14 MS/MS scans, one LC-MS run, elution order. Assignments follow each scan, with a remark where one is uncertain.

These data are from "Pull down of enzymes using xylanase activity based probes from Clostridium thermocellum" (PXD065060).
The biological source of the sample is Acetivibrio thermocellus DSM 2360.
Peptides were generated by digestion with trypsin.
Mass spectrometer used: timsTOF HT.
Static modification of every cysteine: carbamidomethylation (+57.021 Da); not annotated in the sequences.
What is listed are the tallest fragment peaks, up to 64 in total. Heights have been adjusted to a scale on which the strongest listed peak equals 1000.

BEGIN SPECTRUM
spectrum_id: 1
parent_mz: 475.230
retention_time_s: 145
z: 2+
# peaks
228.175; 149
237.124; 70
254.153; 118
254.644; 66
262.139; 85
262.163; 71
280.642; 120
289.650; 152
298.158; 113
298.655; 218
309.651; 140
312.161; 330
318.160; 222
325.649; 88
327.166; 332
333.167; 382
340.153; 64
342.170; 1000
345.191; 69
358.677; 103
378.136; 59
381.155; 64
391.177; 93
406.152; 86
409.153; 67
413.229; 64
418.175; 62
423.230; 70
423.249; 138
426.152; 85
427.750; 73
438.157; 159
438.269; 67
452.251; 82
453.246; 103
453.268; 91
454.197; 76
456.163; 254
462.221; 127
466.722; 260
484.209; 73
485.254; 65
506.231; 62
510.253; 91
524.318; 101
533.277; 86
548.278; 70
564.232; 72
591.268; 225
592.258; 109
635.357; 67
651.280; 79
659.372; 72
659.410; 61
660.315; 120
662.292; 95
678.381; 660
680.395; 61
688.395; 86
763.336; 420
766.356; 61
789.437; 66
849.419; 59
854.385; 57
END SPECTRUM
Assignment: SVTAEAEDK
Confidence: 0.90
Modifications: none
Matched intensity: 15%
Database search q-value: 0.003
Interpreted peaks:
y2 262.139
y3 391.177
y4 462.221
precursor-NH3^2 466.722
y5 591.268
y6 662.292
y7 763.336

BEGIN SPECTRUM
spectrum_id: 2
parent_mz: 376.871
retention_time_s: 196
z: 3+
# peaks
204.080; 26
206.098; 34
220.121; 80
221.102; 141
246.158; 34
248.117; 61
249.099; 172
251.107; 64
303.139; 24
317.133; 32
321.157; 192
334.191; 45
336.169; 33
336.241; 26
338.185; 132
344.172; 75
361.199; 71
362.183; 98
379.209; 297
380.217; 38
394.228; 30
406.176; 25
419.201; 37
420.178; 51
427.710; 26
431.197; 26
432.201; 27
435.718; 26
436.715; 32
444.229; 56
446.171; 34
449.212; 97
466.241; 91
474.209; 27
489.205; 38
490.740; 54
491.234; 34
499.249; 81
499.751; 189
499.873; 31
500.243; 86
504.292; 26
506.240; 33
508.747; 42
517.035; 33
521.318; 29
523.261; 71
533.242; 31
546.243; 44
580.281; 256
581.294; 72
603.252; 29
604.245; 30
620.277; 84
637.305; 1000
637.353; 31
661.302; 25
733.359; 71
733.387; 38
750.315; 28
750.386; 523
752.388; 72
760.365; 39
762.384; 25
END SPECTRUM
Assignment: IQHIGGGQYR
Confidence: 0.99
Modifications: none
Matched intensity: 61%
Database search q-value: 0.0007
Interpreted peaks:
y2-NH3 321.157
y2 338.185
b3-H2O 361.199
b3-NH3 362.183
b3 379.209
y8-NH3^2 435.718
y8^2 444.229
y3-NH3 449.212
y3 466.241
y9-NH3^2 499.751
y4-NH3 506.240
y4 523.261
y5 580.281
y6-NH3 620.277
y6 637.305
y7-NH3 733.359
y7 750.386

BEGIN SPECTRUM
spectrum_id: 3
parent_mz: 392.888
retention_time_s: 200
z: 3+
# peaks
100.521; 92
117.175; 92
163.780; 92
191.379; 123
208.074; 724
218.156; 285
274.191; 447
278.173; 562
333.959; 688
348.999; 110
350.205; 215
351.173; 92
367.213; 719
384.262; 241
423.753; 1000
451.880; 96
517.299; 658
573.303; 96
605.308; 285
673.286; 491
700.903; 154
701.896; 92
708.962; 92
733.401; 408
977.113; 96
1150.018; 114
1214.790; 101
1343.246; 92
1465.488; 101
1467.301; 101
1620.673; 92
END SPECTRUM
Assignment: TATGLKEEVTK
Confidence: 0.80
Interpreted peaks:
y6^2 367.213
y7^2 423.753
y5 605.308
y6 733.401

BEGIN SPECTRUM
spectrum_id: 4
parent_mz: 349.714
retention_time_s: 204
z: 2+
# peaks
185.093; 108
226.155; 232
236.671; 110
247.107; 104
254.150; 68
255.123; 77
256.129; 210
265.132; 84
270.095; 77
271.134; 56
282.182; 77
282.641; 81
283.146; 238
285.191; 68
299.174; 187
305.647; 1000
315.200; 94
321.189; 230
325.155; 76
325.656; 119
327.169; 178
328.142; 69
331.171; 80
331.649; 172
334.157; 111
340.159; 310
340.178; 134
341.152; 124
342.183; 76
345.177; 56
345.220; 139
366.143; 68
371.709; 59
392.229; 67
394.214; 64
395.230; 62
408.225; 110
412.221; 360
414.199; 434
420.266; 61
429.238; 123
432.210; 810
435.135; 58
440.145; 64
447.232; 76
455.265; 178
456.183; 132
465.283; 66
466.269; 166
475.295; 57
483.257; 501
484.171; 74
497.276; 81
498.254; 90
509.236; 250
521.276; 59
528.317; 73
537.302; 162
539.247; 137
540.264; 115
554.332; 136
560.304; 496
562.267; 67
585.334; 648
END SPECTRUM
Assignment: unknown

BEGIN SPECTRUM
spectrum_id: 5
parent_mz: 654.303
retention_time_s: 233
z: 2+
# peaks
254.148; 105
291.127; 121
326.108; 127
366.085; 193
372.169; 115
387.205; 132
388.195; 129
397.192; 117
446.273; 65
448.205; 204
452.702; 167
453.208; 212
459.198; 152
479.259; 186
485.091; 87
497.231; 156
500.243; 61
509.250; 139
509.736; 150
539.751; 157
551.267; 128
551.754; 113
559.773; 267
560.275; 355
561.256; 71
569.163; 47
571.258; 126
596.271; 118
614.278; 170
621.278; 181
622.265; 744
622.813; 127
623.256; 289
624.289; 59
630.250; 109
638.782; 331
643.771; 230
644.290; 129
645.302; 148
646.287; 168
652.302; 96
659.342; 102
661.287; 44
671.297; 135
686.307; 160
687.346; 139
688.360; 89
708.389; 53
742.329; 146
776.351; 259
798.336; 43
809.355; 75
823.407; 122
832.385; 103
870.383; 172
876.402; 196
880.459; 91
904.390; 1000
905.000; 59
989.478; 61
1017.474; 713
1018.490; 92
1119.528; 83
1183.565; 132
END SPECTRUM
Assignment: no confident match

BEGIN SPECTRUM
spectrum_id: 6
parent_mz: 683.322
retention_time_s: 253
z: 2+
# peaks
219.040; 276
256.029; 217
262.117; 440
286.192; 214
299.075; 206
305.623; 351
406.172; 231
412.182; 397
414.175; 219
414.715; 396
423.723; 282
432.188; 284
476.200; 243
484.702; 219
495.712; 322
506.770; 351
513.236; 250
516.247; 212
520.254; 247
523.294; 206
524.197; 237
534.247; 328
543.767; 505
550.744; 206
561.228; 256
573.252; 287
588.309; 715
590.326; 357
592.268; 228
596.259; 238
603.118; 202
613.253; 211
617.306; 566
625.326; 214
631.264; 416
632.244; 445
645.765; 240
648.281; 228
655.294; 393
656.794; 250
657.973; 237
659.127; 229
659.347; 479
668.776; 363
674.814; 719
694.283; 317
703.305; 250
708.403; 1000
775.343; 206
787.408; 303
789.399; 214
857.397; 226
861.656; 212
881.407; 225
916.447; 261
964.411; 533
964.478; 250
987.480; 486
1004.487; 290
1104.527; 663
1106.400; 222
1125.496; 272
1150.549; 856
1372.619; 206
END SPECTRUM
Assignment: FNTSEQAADLNR
Confidence: 0.98
Modifications: none
Matched intensity: 22%
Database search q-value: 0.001
Interpreted peaks:
b2 262.117
b4-H2O 432.188
y10-H2O^2 543.767
b5-H2O 561.228
y5 588.309
y6 659.347
precursor-NH3^2 674.814
y7 787.408
y8 916.447
y10 1104.527

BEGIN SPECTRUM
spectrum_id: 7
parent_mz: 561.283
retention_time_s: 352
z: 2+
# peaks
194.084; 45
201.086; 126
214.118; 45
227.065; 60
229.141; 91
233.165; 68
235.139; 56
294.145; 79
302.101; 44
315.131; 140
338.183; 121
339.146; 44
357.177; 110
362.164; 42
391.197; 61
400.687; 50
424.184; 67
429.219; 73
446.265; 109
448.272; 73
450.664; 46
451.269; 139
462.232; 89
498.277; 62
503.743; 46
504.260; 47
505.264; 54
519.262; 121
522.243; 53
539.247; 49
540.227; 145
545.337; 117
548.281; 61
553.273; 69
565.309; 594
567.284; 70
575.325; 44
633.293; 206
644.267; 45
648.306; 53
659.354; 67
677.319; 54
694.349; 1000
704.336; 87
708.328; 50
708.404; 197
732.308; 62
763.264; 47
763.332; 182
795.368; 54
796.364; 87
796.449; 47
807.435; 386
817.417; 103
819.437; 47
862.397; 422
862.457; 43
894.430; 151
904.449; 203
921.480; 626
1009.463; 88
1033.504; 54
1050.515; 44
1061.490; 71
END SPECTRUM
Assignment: AENLENLYR
Confidence: 0.99
Modifications: none
Matched intensity: 50%
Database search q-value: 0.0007
Interpreted peaks:
b2 201.086
b3 315.131
y2 338.183
int. ENL 357.177
int. NLY 391.197
y3 451.269
b5-H2O 539.247
b5-NH3 540.227
y4-NH3 548.281
y4 565.309
y5-NH3 677.319
y5 694.349
y6 807.435
y7-NH3 904.449
y7 921.480
y8-NH3 1033.504
y8 1050.515

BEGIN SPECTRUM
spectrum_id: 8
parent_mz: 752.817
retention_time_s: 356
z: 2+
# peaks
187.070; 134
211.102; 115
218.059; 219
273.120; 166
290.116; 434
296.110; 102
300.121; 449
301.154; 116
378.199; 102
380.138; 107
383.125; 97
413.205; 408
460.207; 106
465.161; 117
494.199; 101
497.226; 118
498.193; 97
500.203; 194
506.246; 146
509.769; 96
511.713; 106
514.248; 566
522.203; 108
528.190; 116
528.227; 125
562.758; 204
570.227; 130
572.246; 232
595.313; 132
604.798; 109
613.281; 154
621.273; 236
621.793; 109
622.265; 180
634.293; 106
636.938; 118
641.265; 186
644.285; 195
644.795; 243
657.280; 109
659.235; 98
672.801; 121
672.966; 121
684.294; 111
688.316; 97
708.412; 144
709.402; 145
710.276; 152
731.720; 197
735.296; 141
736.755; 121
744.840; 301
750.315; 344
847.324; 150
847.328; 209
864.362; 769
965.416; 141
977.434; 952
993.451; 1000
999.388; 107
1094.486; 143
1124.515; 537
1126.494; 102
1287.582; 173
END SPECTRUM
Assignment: GCYFLNEDETEK
Confidence: 0.99
Modifications: only the fixed ones
Matched intensity: 34%
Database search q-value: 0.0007
Interpreted peaks:
b2 218.059
y4 506.246
b4 528.190
y9^2 562.758
a5 613.281
y5 621.273
b5 641.265
y10^2 644.285
y6 750.315
y7-NH3 847.328
y7 864.362
y8 977.434
b8 999.388
y9 1124.515
y10 1287.582

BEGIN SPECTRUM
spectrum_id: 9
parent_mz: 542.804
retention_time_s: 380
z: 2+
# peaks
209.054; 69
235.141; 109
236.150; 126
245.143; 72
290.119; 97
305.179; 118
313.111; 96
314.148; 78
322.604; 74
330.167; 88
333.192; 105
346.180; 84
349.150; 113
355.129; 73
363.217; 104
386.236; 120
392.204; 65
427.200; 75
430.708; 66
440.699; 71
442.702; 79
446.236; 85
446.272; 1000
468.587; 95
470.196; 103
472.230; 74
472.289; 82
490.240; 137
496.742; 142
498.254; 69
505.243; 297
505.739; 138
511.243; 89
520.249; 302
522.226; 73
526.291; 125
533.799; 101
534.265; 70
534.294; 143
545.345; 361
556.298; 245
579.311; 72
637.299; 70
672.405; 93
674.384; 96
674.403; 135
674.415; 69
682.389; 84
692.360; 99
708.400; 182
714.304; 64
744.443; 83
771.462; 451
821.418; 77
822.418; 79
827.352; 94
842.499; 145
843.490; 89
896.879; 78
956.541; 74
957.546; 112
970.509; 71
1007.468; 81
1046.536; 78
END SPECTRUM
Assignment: QNAPEVSLVK
Confidence: 0.90
Modifications: none
Matched intensity: 18%
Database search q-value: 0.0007
Interpreted peaks:
b3 314.148
y7^2 386.236
b5-H2O 522.226
precursor-H2O^2 533.799
precursor-NH3^2 534.294
y6 674.403
y7 771.462
b8-H2O 821.418
b8-H2O isotope 822.418
y8 842.499
y9 956.541

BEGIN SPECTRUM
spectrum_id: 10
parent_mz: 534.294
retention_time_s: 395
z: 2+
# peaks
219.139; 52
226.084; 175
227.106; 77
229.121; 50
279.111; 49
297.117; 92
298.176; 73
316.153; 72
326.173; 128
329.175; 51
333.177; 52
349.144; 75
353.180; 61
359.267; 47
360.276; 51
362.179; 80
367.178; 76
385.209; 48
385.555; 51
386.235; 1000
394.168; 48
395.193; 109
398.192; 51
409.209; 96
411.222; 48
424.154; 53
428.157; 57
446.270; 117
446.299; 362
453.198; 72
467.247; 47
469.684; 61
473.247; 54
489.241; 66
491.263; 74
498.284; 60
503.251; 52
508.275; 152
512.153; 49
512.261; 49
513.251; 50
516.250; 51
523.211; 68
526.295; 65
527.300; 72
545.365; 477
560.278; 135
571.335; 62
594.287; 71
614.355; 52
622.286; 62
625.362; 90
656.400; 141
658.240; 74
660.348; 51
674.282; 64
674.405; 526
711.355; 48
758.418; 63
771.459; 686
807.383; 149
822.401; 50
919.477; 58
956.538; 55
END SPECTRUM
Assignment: [Gln->pyro-Glu]-QNAPEVSLVK
Confidence: 0.99
Modifications: cyclisation to pyroglutamate on the N-terminus
Matched intensity: 57%
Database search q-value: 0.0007
Interpreted peaks:
b2 226.084
b3-H2O 279.111
b3 297.117
int. EVS 316.153
int. PEV 326.173
y3 359.267
y7^2 386.235
b4 394.168
y4 446.299
b5 523.211
y5 545.365
a6 594.287
b6 622.286
y6-H2O 656.400
y6 674.405
y7 771.459
b8 822.401
y9 956.538

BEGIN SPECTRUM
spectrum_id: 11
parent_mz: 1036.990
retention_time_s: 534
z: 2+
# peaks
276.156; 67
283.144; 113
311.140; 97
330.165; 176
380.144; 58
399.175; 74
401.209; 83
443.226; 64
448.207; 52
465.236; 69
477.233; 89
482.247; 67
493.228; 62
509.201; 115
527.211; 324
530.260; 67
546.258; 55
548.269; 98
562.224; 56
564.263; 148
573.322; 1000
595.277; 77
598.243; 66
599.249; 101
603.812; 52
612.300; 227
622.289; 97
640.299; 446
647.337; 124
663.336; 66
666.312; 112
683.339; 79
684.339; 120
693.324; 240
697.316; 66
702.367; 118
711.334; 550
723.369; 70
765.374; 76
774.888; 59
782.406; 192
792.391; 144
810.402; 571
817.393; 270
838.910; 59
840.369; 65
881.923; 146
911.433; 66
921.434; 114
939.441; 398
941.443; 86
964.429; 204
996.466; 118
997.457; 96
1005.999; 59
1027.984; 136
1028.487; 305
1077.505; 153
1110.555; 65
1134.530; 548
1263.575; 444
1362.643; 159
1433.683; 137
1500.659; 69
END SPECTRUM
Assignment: FYSELAVEGLM[Oxidation]DEPSLEK
Confidence: 0.99
Modifications: oxidation on M11
Matched intensity: 78%
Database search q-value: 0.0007
Interpreted peaks:
y2 276.156
a2 283.144
b2 311.140
int. SEL 330.165
int. YSE 380.144
int. YSEL 493.228
b4-H2O 509.201
b4 527.211
y9-H2O^2 530.260
y5 573.322
a5 612.300
b5-H2O 622.289
b5 640.299
a6 683.339
b6-H2O 693.324
y6 702.367
b6 711.334
y14-NH3^2 765.374
a7 782.406
b7-H2O 792.391
b7 810.402
y7 817.393
y16^2 881.923
b8-H2O 921.434
b8 939.441
y8 964.429
b9 996.466
precursor-H2O^2 1027.984
precursor-NH3^2 1028.487
y9 1077.505
y10 1134.530
y11 1263.575
y12 1362.643
y13 1433.683
b13 1500.659

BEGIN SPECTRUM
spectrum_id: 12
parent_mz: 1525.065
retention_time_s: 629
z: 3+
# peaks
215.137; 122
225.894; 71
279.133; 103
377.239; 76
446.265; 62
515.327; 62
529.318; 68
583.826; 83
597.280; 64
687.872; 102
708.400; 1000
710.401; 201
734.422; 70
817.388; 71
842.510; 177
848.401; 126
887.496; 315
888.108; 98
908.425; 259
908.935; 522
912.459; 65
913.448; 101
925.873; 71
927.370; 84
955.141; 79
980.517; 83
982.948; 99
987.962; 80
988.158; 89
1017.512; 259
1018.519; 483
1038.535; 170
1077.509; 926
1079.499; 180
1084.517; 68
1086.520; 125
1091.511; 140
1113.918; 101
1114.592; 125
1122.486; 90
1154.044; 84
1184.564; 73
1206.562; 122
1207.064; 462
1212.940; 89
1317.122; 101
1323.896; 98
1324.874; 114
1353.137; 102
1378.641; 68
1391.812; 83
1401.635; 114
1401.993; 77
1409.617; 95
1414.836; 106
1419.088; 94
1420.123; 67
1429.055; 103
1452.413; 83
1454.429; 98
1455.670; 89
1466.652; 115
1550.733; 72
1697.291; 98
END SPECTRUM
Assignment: unknown

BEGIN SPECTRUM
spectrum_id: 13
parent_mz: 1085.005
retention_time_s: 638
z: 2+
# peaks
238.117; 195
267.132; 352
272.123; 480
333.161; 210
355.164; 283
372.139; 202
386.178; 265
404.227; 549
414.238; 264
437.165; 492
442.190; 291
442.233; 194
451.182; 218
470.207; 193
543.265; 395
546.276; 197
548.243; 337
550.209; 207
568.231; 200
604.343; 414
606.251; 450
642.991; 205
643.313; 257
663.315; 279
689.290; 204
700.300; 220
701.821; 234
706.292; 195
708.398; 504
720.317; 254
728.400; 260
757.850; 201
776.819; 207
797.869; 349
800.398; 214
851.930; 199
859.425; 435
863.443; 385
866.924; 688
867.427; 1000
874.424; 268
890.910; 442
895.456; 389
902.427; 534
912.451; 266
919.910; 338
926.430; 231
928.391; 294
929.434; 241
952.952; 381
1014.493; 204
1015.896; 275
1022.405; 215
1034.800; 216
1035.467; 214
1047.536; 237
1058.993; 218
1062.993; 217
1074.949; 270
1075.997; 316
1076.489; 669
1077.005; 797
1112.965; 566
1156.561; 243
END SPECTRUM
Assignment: no reliable match

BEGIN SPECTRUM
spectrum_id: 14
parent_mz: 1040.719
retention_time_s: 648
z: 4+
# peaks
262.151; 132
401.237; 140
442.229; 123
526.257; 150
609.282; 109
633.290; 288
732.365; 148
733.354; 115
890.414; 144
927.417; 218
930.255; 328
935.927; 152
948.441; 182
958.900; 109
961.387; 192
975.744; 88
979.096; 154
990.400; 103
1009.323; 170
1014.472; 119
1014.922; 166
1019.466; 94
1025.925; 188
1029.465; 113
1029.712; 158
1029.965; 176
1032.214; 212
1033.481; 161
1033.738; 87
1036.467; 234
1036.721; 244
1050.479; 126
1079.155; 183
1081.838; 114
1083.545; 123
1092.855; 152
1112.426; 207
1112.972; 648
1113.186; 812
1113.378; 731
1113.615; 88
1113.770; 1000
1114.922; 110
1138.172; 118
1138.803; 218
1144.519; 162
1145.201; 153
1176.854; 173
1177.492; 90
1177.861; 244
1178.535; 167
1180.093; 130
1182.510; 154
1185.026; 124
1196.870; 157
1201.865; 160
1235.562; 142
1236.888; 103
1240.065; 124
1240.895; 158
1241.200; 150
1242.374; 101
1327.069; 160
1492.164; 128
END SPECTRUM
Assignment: unidentified